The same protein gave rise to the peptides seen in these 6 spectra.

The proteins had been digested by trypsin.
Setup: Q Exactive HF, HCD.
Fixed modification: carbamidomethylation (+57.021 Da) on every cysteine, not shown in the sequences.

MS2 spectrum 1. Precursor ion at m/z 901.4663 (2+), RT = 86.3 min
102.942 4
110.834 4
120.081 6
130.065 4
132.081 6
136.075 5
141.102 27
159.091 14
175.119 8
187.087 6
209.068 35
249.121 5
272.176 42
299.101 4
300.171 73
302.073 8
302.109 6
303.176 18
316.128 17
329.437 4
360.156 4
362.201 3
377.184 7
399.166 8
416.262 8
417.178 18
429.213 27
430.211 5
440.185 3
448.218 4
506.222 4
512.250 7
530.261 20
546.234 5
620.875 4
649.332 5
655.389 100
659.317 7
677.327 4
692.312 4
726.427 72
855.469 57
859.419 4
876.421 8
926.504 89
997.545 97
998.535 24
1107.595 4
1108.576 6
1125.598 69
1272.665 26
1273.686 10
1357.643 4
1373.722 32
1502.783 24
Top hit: IWETFQAAEAPAALQR
Probability correct: 0.99
Interpreted peaks: imm F 120.081; imm W 159.091; y1 175.119; int TF 249.121; a2 272.176; b2 300.171; y2 303.176; int WE 316.128; int TFQ 377.184; int WET-H2O 399.166; y3 416.262; int WET 417.178; b3 429.213; int TFQA 448.218; int ETFQ 506.222; b4-H2O 512.250; b4 530.261; a5 649.332; y6 655.389; b5-H2O 659.317; b5 677.327; y7 726.427; y8 855.469; b7 876.421; y9 926.504; y10 997.545; y11-H2O 1107.595; y11-NH3 1108.576; y11 1125.598; y12 1272.665; y13 1373.722

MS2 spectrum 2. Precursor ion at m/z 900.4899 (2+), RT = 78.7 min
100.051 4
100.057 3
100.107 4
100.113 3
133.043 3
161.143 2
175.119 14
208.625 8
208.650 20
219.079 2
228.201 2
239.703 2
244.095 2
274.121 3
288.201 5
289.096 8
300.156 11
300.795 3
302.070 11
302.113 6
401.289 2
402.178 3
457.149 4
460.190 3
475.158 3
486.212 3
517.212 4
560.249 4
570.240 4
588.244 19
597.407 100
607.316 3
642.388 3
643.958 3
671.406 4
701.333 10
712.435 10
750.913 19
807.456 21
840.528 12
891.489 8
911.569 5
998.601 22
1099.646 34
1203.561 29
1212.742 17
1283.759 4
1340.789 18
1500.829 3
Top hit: ADICGALTSAKDPVILR
Probability correct: 0.99
Interpreted peaks: imm C(cam) 133.043; y1 175.119; int IC 274.121; y2 288.201; int CGA 289.096; b3 300.156; y3 401.289; int ICGA 402.178; b4 460.190; b5 517.212; a6 560.249; b6-H2O 570.240; b6 588.244; y5 597.407; y12++ 642.388; b7 701.333; y6 712.435; y14++ 750.913; y15++ 807.456; y7 840.528; parent-H2O++ 891.489; y8 911.569; y9 998.601; y10 1099.646; b12 1203.561; y11 1212.742; y12 1283.759; y13 1340.789; y14 1500.829

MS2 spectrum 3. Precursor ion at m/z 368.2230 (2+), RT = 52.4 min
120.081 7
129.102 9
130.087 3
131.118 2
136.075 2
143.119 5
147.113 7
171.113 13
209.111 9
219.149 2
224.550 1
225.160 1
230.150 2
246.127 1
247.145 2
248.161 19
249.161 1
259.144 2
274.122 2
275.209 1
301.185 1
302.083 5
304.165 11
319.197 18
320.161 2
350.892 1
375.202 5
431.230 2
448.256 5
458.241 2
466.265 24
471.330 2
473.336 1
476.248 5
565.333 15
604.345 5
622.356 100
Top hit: IGVFATK
Probability correct: 0.99
Interpreted peaks: imm F 120.081; y1-H2O 129.102; y1-NH3 130.087; a2 143.119; y1 147.113; b2 171.113; int VF-CO 219.149; y2-H2O 230.150; int VF 247.145; y2 248.161; y3-H2O 301.185; int GVF 304.165; y3 319.197; int FAT 320.161; int GVFA 375.202; y4-H2O 448.256; y4 466.265; y5 565.333; y6-H2O 604.345; y6 622.356

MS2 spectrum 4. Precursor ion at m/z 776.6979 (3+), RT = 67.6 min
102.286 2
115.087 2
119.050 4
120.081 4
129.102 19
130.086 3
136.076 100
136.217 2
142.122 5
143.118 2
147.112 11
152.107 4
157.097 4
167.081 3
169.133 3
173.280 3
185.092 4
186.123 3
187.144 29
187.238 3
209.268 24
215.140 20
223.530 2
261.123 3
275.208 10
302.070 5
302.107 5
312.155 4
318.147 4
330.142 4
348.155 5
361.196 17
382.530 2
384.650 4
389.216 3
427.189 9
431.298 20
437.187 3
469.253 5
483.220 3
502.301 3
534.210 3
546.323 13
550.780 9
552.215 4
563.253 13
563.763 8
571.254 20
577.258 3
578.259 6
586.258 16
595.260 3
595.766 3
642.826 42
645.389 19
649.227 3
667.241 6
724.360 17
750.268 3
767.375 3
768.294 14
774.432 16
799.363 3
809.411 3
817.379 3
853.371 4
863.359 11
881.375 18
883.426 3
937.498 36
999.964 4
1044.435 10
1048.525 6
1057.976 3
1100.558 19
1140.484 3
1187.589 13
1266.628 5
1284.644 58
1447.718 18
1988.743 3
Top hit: LTDSM[Oxidation]M[Oxidation]GIYPSYYEVDGVKK
Probability correct: 0.99
Interpreted peaks: y1-H2O 129.102; y1-NH3 130.086; imm Y 136.076; y1 147.112; int GV 157.097; int PS-H2O 167.081; int PS 185.092; a2 187.144; b2 215.140; int YP 261.123; y2 275.208; b3-H2O 312.155; int M[Oxidation]GI 318.147; int YPS-H2O 330.142; int YPS 348.155; y4 431.298; y8++ 469.253; y5 546.323; y9++ 550.780; y11++ 642.826; y6 645.389; y12++ 724.360; b7 768.294; y7 774.432; y14++ 809.411; b8-CH4SO 817.379; b8-H2O 863.359; b8 881.375; y8 937.498; y17++ 999.964; b9 1044.435; y9 1100.558; y10 1187.589; y11-H2O 1266.628; y11 1284.644; y12 1447.718

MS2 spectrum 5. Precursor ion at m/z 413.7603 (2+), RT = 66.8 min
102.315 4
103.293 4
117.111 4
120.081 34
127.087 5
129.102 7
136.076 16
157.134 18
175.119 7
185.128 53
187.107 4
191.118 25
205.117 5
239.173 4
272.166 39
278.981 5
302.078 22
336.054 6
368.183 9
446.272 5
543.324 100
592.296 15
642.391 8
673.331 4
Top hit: LAVPGLTR
Probability correct: 0.98
Interpreted peaks: a2 157.134; y1 175.119; b2 185.128; y5++ 272.166; y4 446.272; y5 543.324; y6 642.391

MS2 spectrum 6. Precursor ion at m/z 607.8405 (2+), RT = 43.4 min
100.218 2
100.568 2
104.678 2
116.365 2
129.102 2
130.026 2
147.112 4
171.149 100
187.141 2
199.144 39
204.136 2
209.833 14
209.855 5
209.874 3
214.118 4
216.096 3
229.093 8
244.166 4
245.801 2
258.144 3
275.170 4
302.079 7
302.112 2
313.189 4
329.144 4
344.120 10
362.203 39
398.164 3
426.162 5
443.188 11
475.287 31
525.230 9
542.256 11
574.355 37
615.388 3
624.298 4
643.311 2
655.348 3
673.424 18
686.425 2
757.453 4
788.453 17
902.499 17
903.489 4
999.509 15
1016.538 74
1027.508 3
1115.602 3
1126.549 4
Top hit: VVNNDVVLSQK
Probability correct: 0.99
Interpreted peaks: y1-H2O 129.102; y1 147.112; a2 171.149; b2 199.144; int VN 214.118; int SQ 216.096; int NN 229.093; y2-NH3 258.144; y2 275.170; b3 313.189; int NDV 329.144; int NND 344.120; y3 362.203; int VNND 443.188; y4 475.287; b5-NH3 525.230; b5 542.256; y5 574.355; b6-NH3 624.298; y6 673.424; y7 788.453; y8 902.499; y9-NH3 999.509; y9 1016.538; y10 1115.602

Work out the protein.
Aminopeptidase (BSQ49_00620, A0A3S6QR89, Liquorilactobacillus hordei).

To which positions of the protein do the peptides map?
LTDSMMGIYPSYYEVDGVKK (94-113), IGVFATK (202-208), IWETFQAAEAPAALQR (332-347), VVNNDVVLSQK (448-458), ADICGALTSAKDPVILR (706-722), LAVPGLTR (805-812).

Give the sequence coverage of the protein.
79 of 843 residues (9%).